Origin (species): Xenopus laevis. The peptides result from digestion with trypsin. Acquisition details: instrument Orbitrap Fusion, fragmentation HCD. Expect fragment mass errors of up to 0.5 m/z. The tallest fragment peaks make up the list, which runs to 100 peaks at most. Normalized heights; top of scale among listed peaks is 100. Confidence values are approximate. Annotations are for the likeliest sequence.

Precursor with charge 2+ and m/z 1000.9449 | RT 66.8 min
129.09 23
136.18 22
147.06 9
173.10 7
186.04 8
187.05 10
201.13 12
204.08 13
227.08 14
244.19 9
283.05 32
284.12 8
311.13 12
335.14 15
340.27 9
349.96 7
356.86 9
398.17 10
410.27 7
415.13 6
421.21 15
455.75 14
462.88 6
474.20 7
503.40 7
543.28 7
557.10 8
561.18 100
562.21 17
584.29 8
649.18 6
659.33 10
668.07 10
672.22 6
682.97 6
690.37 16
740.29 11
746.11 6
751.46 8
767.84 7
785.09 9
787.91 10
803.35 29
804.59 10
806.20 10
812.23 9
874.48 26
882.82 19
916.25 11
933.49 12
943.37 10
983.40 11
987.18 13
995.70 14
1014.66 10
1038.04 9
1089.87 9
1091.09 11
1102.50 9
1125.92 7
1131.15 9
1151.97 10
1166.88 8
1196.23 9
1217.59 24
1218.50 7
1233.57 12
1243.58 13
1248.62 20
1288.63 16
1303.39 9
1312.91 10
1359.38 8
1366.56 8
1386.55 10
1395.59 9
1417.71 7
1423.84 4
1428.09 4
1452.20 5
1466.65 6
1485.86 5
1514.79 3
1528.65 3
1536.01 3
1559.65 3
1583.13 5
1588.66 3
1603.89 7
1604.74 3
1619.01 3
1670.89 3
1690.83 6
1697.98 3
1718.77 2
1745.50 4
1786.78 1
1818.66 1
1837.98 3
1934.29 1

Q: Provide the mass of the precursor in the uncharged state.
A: The calculation (m/z − 1.00728) × 2 returns 1999.875 Da.

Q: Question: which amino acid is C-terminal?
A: K, that is, lysine.

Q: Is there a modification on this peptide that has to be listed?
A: The answer is no.

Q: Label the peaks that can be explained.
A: 147.06 is y1 +K | 204.08 is y2 +G | 335.14 is y3 +M | 561.18 is y5 +PE | 690.37 is y6 +E | 803.35 is y7 +L | 874.48 is y8 +A | 1102.50 is y10 +DI | 1217.59 is y11 +D | 1288.63 is y12 +A | 1417.71 is y13 +E | 1690.83 is y16 +SGE | 311.13 is b2 +YF | 398.17 is b3 +S | 584.29 is b5 +GE | 129.09 is y1-H2O | 186.04 is y2-H2O | 187.05 is y2-NH3 | 543.28 is y5-H2O | 672.22 is y6-H2O | 1528.65 is y14-H2O | 283.05 is a2 | 562.21 is y5 13C | 1218.50 is y11 13C

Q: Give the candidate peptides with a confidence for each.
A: YFSGEEADDIALEPEMGK [very strong, 99%]

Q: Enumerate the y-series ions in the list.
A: y1, y2, y3, y5, y6, y7, y8, y10, y11, y12, y13 and y16.

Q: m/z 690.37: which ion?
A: The signal at m/z 690.37 is annotated y6: the last 6 residues (EPEMGK), charge 1+.

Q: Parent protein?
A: Importin subunit alpha-5 (kpna1, P52170), residues 488 to 505 (shared; other genes: 1).